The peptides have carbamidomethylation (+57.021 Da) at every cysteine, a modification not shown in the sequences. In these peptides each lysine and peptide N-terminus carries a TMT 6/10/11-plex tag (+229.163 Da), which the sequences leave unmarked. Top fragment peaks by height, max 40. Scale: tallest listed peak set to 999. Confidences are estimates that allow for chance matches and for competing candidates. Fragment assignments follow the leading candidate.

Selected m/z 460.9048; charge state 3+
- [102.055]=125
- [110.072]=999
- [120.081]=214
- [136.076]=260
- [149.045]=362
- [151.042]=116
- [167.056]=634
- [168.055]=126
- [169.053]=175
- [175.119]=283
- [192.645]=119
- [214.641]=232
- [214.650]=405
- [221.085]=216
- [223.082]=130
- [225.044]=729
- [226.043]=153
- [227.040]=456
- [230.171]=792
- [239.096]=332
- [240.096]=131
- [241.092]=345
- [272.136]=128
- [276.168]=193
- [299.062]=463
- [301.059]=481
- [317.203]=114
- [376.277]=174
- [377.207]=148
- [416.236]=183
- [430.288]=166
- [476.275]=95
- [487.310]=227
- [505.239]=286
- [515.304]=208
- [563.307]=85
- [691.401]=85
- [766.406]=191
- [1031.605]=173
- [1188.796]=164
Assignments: 175.12 is y1 +R; 505.24 is y4 +SEN; 377.21 is b1 +M(+15.99); 476.28 is b2 +V; 563.31 is b3 +S; 272.14 is y2-NH3; 102.06 is E immonium; 230.17 is cleaved tag
Peptide matches:
1. M(+15.99)VSAEISENR	0.90
Modifications: oxidation on M1
Formula: C53[13C]4H98N15[15N]O21S
Monoisotopic mass: 1379.6918 Da
Error: +0.6 ppm
Matched intensity: 18%
Bonds covered: 5 of 9
Stretches of unproven order: A4-I6, S7-N9

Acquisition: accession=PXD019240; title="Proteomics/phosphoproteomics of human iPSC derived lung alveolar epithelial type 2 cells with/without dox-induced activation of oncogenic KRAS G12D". Species sampled: Homo sapiens. Experimental condition: strain: iPSC line with NKX2-1 GFP and SFTPC tdTomato reporters; material: iPSC-derived alveolar epithelial type 2 cells; genotype: doxycycline-inducible KRAS G12D in AAVS1; extract: whole proteome; tmt mix: doxycycline vs vehicle. Protease for the digest: trypsin. Note that the instrument was Q Exactive HF-X. Note that fragments of known charge are reported as if singly charged.